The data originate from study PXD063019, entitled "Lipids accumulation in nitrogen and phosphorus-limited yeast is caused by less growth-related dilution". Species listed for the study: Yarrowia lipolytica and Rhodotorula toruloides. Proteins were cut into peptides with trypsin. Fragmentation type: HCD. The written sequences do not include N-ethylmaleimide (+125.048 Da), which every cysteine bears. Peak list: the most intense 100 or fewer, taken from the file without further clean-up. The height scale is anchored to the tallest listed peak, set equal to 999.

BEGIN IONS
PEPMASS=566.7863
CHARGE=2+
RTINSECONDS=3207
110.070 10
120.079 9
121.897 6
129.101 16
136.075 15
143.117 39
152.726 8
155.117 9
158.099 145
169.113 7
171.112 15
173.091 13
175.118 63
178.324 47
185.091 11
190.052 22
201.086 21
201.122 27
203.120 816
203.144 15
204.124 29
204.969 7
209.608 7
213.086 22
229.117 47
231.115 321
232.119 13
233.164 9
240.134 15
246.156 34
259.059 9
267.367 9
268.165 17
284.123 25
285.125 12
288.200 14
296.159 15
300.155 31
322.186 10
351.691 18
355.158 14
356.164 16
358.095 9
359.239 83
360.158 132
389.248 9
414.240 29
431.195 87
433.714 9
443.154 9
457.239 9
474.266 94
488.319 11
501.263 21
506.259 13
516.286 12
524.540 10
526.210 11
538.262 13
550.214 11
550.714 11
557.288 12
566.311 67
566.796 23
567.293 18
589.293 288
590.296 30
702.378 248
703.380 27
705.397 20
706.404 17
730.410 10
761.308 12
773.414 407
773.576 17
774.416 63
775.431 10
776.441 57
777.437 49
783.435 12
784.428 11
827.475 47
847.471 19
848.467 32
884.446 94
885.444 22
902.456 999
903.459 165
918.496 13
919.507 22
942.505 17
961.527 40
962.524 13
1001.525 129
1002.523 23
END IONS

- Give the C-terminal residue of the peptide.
  R, that is, arginine.

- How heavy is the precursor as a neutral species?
  1131.558 Da, calculated as (m/z − 1.00728) × 2.

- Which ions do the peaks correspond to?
  175.118 is y1 +R | 246.156 is y2 +A | 359.239 is y3 +L | 474.266 is y4 +D | 589.293 is y5 +D | 702.378 is y6 +I | 351.691 is y6^2+ | 773.414 is y7 +A | 902.456 is y8 +E | 1001.525 is y9 +V | 501.263 is y9^2+ | 231.115 is b2 +MV | 360.158 is b3 +E | 431.195 is b4 +A | 457.239 is y4-NH3 | 884.446 is y8-H2O | 203.120 is a2 | 173.091 is int. EA-CO | 201.086 is int. EA | 201.122 is int. VE-CO | 229.117 is int. VE | 300.155 is int. VEA | 204.124 is a2 isotope | 232.119 is b2 isotope | 590.296 is y5 isotope | 703.380 is y6 isotope | 774.416 is y7 isotope | 885.444 is y8-H2O isotope | 903.459 is y8 isotope | 1002.523 is y9 isotope

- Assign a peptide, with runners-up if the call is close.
  MVEAIDDLAR
Confidence in the match: secure
Also possible: none in contention